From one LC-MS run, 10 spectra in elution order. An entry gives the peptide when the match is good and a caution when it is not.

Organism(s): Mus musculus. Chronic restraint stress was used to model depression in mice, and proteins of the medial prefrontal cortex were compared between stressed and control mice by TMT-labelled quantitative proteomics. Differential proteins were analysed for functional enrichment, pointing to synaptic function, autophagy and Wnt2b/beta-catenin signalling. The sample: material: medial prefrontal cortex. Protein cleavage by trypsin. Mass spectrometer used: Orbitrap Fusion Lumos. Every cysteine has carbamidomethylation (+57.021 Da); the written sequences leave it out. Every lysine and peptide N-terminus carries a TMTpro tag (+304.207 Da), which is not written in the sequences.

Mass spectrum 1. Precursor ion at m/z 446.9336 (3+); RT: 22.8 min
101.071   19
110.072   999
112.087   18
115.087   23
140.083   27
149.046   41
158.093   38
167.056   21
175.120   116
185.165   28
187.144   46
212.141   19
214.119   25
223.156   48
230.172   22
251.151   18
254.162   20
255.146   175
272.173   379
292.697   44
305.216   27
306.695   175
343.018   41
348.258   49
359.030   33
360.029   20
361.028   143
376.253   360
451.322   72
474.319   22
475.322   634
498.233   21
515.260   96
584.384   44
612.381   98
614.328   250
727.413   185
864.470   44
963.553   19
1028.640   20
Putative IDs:
1. AVHIVNEPR [99%]
Cleavages seen: 7 of 8; Protein's organism: Mus musculus
Labelled peaks:
| m/z | ion |
|---|---|
| 175.120 | y1 |
| 272.173 | y2 |
| 515.260 | y4 |
| 614.328 | y5 |
| 727.413 | y6 |
| 864.470 | y7 |
| 376.253 | b1 |
| 475.322 | b2 |
| 612.381 | b3 |
| 306.695 | b3++ |
| 158.093 | y1-NH3 |
| 254.162 | y2-H2O |
| 255.146 | y2-NH3 |
| 498.233 | y4-NH3 |
| 348.258 | a1 |
| 584.384 | a3 |
| 214.119 | internal-VN |
| 223.156 | internal-HI-CO |
| 251.151 | internal-HI |
| 110.072 | imm. H |
| 112.087 | imm. R-NH3 |
| 305.216 | cleaved tag |

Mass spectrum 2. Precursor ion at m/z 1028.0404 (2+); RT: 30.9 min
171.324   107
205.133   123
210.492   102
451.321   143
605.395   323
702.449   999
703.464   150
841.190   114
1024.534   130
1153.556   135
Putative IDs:
1. GSGESASWSAEPPGK [90%]
Cleavages seen: 4 of 14; Protein's organism: Mus musculus
Labelled peaks:
| m/z | ion |
|---|---|
| 451.321 | y1 |
| 605.395 | y3 |
| 702.449 | y4 |
| 1153.556 | b9 |

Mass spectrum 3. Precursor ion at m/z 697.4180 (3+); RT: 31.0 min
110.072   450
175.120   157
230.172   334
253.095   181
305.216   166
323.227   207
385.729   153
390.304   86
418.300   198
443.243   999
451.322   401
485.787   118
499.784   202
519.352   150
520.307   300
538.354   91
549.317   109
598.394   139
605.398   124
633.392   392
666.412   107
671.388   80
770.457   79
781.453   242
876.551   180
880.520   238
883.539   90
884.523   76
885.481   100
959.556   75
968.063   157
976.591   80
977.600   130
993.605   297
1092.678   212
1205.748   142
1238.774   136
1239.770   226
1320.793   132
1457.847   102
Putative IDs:
1. EHNSILETALAKR [80%]
2. something unlisted [20%]
Labelled peaks:
| m/z | ion |
|---|---|
| 175.120 | y1 |
| 1092.678 | y7 |
| 1205.748 | y8 |
| 885.481 | b5 |
| 443.243 | b5++ |
| 499.784 | b6++ |
| 110.072 | imm. H |
| 305.216 | cleaved tag |

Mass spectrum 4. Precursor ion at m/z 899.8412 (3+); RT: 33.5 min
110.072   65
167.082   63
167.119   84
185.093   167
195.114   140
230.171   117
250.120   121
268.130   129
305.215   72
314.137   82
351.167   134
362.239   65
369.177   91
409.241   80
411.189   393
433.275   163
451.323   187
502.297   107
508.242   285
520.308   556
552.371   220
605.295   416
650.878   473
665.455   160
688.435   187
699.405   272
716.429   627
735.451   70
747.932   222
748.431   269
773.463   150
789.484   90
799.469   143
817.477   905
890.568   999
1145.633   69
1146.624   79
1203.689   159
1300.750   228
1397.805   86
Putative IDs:
1. GASPVTPSTTPPPPTDPQLTK [99%]
Cleavages seen: 13 of 20; Protein's organism: Mus musculus
Labelled peaks:
| m/z | ion |
|---|---|
| 451.323 | y1 |
| 552.371 | y2 |
| 665.455 | y3 |
| 890.568 | y5 |
| 1203.689 | y8 |
| 1300.750 | y9 |
| 650.878 | y9++ |
| 1397.805 | y10 |
| 699.405 | y10++ |
| 747.932 | y11++ |
| 362.239 | b1 |
| 433.275 | b2 |
| 520.308 | b3 |
| 716.429 | b5 |
| 817.477 | b6 |
| 502.297 | b3-H2O |
| 799.469 | b6-H2O |
| 688.435 | a5 |
| 789.484 | a6 |
| 167.082 | internal-SP-H2O |
| 167.119 | internal-PP-CO |
| 185.093 | internal-SP |
| 195.114 | internal-PP |
| 314.137 | internal-PTD |
| 411.189 | internal-PPTD |
| 508.242 | internal-PPPTD |
| 605.295 | internal-PPPPTD |
| 305.215 | cleaved tag |
| 748.431 | y11++ M+1 |

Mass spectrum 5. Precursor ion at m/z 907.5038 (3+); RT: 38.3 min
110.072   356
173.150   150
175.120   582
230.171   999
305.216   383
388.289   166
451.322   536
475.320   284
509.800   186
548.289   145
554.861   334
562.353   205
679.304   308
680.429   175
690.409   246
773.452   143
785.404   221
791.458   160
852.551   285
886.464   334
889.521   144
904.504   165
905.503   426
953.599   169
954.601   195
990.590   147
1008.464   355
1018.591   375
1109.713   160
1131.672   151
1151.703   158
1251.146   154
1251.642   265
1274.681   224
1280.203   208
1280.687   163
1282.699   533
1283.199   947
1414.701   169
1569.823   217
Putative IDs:
1. KDLADKESLENMMQR [90%]
Cleavages seen: 5 of 14; Protein's organism: Mus musculus
Labelled peaks:
| m/z | ion |
|---|---|
| 175.120 | y1 |
| 679.304 | y5 |
| 1008.464 | y8 |
| 1569.823 | y10 |
| 785.404 | y10++ |
| 852.551 | b2 |
| 1151.703 | b5 |
| 305.216 | cleaved tag |

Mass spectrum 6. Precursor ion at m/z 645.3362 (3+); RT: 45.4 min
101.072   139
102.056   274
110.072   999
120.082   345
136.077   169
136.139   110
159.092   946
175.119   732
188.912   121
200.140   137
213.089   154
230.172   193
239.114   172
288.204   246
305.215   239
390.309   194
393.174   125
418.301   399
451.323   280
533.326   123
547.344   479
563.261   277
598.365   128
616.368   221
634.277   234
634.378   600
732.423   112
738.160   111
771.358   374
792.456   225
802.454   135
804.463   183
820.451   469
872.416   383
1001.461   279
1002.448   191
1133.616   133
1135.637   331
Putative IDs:
1. IESWLETHAMQER [99%]
Cleavages seen: 9 of 12; Protein's organism: Mus musculus
Labelled peaks:
| m/z | ion |
|---|---|
| 175.119 | y1 |
| 563.261 | y4 |
| 771.358 | y6 |
| 872.416 | y7 |
| 1001.461 | y8 |
| 418.301 | b1 |
| 547.344 | b2 |
| 634.378 | b3 |
| 820.451 | b4 |
| 616.368 | b3-H2O |
| 802.454 | b4-H2O |
| 390.309 | a1 |
| 792.456 | a4 |
| 239.114 | internal-TH |
| 101.072 | imm. Q |
| 102.056 | imm. E |
| 110.072 | imm. H |
| 159.092 | imm. W |
| 305.215 | cleaved tag |

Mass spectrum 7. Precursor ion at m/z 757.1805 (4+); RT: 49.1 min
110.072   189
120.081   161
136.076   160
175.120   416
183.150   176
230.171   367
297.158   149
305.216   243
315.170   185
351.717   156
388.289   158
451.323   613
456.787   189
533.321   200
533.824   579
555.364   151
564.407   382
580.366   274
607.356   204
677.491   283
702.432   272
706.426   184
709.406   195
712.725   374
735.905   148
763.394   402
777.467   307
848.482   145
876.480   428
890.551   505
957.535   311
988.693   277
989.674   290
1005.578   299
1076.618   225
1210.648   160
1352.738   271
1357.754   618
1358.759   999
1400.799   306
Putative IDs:
1. DRPFMGGQKPNLADLAVYGVLR [90%]
Cleavages seen: 8 of 21; Protein's organism: Mus musculus
Labelled peaks:
| m/z | ion |
|---|---|
| 175.120 | y1 |
| 607.356 | y5 |
| 706.426 | y6 |
| 777.467 | y7 |
| 890.551 | y8 |
| 1005.578 | y9 |
| 1076.618 | y10 |
| 1400.799 | y13 |
| 712.725 | b14+++ |
| 120.081 | imm. F |
| 136.076 | imm. Y |
| 305.216 | cleaved tag |

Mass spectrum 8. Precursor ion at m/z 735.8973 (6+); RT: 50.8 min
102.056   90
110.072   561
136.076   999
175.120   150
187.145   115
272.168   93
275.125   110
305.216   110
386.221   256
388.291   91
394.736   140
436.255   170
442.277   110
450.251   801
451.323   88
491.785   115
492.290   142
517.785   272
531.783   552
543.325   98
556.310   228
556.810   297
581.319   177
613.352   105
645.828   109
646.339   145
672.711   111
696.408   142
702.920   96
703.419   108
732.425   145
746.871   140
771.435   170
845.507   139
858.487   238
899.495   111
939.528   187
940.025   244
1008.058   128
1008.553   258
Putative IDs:
1. HTLDQYVESDYTLLYLHHGLTSDNKPSLSWLR [90%]
Cleavages seen: 12 of 31; Protein's organism: Mus musculus
Labelled peaks:
| m/z | ion |
|---|---|
| 175.120 | y1 |
| 858.487 | y7 |
| 702.920 | y9++ |
| 939.528 | y14++ |
| 1008.058 | y15++ |
| 442.277 | b1 |
| 543.325 | b2 |
| 272.168 | b2++ |
| 771.435 | b4 |
| 386.221 | b4++ |
| 899.495 | b5 |
| 450.251 | b5++ |
| 531.783 | b6++ |
| 581.319 | b7++ |
| 746.871 | b10++ |
| 275.125 | internal-HH |
| 102.056 | imm. E |
| 110.072 | imm. H |
| 136.076 | imm. Y |
| 305.216 | cleaved tag |
| 703.419 | y9++ M+1 |
| 940.025 | y14++ M+1 |
| 1008.553 | y15++ M+1 |

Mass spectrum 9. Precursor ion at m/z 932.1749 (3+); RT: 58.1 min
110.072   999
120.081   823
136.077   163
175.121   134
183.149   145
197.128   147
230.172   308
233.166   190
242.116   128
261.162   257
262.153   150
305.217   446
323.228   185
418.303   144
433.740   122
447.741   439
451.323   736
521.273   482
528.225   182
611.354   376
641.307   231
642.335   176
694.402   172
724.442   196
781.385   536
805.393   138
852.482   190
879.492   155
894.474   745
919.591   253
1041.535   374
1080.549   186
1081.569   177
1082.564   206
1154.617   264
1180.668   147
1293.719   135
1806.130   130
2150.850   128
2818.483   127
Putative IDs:
1. TTCNLFLEVTSATSLQLCK [90%]
Cleavages seen: 8 of 18; Protein's organism: Mus musculus
Labelled peaks:
| m/z | ion |
|---|---|
| 451.323 | y1 |
| 611.354 | y2 |
| 724.442 | y3 |
| 852.482 | y4 |
| 781.385 | b4 |
| 894.474 | b5 |
| 1041.535 | b6 |
| 1154.617 | b7 |
| 1293.719 | y9-H2O |
| 120.081 | imm. F |
| 305.217 | cleaved tag |

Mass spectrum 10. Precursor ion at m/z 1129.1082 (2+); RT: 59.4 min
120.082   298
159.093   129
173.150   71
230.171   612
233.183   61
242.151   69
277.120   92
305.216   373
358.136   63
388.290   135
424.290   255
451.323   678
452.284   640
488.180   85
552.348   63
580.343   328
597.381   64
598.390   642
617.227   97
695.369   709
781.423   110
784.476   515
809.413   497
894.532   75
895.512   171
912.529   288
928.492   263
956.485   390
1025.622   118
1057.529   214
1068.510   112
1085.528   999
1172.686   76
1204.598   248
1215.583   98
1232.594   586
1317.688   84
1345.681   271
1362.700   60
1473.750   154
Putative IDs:
1. FQDNFEFIQWFK [99%]
Cleavages seen: 11 of 11; Protein's organism: Mus musculus
Labelled peaks:
| m/z | ion |
|---|---|
| 451.323 | y1 |
| 598.390 | y2 |
| 784.476 | y3 |
| 912.529 | y4 |
| 1025.622 | y5 |
| 1172.686 | y6 |
| 452.284 | b1 |
| 580.343 | b2 |
| 695.369 | b3 |
| 809.413 | b4 |
| 956.485 | b5 |
| 1085.528 | b6 |
| 1232.594 | b7 |
| 1345.681 | b8 |
| 1473.750 | b9 |
| 895.512 | y4-NH3 |
| 1068.510 | b6-NH3 |
| 1215.583 | b7-NH3 |
| 424.290 | a1 |
| 552.348 | a2 |
| 781.423 | a4 |
| 928.492 | a5 |
| 1057.529 | a6 |
| 1204.598 | a7 |
| 1317.688 | a8 |
| 242.151 | internal-IQ |
| 277.120 | internal-FE |
| 358.136 | internal-QDN |
| 120.082 | imm. F |
| 159.093 | imm. W |
| 305.216 | cleaved tag |